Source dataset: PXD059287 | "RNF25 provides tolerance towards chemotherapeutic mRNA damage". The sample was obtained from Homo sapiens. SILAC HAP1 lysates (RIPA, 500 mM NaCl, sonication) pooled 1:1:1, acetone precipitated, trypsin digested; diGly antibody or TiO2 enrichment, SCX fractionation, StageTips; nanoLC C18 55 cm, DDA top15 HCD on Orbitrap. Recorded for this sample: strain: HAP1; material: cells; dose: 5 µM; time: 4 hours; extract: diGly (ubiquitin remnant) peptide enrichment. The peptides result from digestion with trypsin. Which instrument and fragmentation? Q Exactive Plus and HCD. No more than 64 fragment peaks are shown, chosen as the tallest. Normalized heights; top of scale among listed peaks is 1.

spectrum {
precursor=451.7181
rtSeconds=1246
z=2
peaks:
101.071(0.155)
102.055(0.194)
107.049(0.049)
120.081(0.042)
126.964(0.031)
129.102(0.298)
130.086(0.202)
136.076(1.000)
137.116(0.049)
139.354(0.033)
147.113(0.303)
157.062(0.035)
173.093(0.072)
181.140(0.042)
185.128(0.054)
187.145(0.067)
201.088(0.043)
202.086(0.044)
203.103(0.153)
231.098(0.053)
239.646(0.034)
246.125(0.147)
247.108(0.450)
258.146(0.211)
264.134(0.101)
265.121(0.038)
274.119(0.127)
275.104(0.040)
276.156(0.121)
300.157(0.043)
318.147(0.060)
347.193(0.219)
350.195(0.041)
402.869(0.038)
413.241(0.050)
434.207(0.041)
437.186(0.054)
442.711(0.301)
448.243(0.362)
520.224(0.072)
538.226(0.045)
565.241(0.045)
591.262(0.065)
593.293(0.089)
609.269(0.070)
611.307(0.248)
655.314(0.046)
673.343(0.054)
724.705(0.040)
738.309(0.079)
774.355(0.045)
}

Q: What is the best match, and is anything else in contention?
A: QYYTAEK
Certainty: high, 99%
Could also be: none in contention

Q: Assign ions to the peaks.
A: 147.113 [y1], 276.156 [y2], 347.193 [y3], 448.243 [y4], 611.307 [y5], 129.102 [y1-H2O], 130.086 [y1-NH3], 258.146 [y2-H2O], 593.293 [y5-H2O], 274.119 [b2-H2O], 275.104 [b2-NH3], 437.186 [b3-H2O], 538.226 [b4-H2O], 609.269 [b5-H2O], 738.309 [b6-H2O], 101.071 [a1], 264.134 [a2], 442.711 [prec-H2O++], 173.093 [internal TA], 201.088 [internal AE], 247.108 [internal YT-H2O], 265.121 [internal YT], 102.055 [imm. E], 136.076 [imm. Y]

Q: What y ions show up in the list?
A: y1, y2, y3, y4 and y5.